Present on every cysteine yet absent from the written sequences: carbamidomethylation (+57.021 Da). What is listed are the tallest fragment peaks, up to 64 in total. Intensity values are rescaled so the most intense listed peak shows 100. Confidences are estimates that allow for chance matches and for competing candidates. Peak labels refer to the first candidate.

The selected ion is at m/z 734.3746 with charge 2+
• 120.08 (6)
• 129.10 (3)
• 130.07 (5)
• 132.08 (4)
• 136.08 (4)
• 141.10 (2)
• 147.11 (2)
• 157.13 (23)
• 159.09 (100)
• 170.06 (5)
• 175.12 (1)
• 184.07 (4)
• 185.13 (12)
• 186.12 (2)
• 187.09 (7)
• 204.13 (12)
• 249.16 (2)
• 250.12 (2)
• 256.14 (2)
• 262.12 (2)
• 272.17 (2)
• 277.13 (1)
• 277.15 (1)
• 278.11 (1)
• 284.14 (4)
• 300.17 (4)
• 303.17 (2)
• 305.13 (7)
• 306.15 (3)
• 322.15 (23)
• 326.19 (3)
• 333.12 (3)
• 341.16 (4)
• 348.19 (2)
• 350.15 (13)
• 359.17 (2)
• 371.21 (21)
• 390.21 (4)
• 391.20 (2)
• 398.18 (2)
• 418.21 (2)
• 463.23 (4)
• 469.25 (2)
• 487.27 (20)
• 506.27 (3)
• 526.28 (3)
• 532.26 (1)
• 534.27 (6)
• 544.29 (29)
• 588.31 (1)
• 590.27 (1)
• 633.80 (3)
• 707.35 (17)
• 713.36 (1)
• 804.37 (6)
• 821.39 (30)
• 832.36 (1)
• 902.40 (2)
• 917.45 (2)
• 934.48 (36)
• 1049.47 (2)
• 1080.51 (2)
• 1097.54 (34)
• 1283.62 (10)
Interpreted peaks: y1 +K 147.11, y2 +G 204.13, y3 +W 390.21, y4 +P 487.27, y5 +G 544.29, y6 +Y 707.35, y7 +N 821.39, y8 +I 934.48, y9 +Y 1097.54, y10 +W 1283.62, b2 +AL 185.13, b3 +W 371.21, b4 +Y 534.27, y1-H2O 129.10, y2-H2O 186.12, y4-H2O 469.25, y7-NH3 804.37, y8-NH3 917.45, y9-NH3 1080.51, y10-NH3^2 633.80, a2 157.13, a4 506.27, int. YI-CO 249.16, int. PW-CO 256.14, int. LW-CO 272.17, int. YI 277.15, int. NY 278.11, int. PW 284.14, int. LW 300.17, int. WY-CO 322.15, int. GPW 341.16, int. WY 350.15, int. YIN 391.20, int. GPWG 398.18, int. LWY 463.23, immonium Y 136.08, immonium W 159.09
ID: ALWYINYGPWGK
P(correct): 99%
Matched intensity: 85% | Backbone bonds with an ion: 10 of 11 | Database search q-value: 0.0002 | Species: Phaffia rhodozyma | Observed mass: 1466.735 Da | Residues the ladder does not order: A1-L2

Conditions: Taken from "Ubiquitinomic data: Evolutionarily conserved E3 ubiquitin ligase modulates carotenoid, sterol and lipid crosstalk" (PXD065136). The sample was obtained from Phaffia rhodozyma. Recorded for this sample: strain: CBS 6938; genotype: wild type; material: cells; time: 12 h culture; extract: K-ε-GG ubiquitin remnant peptide enrichment. Enzyme: trypsin. Instrument and fragmentation method: Q Exactive HF-X, HCD.